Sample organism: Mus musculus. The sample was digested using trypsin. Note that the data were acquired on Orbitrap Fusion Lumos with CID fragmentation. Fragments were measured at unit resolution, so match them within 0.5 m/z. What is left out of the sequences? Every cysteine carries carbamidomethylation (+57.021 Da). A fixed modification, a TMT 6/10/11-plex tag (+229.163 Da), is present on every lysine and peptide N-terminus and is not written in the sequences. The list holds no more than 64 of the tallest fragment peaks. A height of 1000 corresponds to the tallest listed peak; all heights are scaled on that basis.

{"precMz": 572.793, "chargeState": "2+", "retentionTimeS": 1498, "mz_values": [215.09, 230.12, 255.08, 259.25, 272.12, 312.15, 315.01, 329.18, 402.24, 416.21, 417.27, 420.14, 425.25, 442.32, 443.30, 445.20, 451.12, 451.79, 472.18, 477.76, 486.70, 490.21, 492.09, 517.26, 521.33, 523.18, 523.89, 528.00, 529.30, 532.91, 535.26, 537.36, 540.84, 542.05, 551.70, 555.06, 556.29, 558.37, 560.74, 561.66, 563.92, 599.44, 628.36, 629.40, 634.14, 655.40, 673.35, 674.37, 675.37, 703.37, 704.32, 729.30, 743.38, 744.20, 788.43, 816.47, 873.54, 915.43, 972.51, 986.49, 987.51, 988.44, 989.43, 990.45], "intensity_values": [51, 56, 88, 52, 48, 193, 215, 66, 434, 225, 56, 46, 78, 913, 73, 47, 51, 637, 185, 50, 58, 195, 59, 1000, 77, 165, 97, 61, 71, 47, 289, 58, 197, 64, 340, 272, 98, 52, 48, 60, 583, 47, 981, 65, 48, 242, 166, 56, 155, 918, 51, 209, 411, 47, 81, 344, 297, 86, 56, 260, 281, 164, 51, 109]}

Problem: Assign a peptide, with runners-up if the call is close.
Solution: GDDGEIGPR
ID confidence: almost certain, 98%

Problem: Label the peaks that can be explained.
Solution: 255.08 [y2-NH3], 259.25 [a1], 272.12 [y2], 312.15 [y3-NH3], 315.01 [y6++], 329.18 [y3], 402.24 [b2], 425.25 [y4-NH3], 442.32 [y4], 443.30 [y4 isotope], 517.26 [b3], 563.92 [precursor-H2O++], 628.36 [y6], 629.40 [y6 isotope], 675.37 [a5], 703.37 [b5], 704.32 [b5 isotope], 743.38 [y7], 744.20 [y7 isotope], 788.43 [a6], 816.47 [b6], 873.54 [b7]

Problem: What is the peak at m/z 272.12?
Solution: m/z 272.12 is identified as y2, representing the last 2 residues (PR), charge 1+.

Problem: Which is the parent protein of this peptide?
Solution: Collagen alpha-2(XI) chain (Col11a2, Q64739), residues 592 to 600.